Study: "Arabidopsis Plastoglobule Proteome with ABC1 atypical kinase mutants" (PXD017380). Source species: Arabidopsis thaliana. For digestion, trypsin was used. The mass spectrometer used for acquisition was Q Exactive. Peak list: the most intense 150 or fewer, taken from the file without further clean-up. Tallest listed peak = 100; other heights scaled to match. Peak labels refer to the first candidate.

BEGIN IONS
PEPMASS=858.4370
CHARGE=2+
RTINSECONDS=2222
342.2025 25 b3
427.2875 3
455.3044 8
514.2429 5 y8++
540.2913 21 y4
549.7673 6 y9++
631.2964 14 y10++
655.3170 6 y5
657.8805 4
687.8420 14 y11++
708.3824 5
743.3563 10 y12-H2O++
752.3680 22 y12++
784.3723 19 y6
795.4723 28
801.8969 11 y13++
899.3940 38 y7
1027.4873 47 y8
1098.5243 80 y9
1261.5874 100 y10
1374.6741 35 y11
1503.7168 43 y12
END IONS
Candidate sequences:
1. LVELYAKDEDAFFR 99%
Theoretical neutral mass: 1714.8566 Da | Share of listed intensity explained: 91% | Backbone bonds with an ion: 10 of 13 | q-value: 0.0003 | Precursor neutral mass: 1714.859 Da | Residues whose order the peaks leave open: A11-R14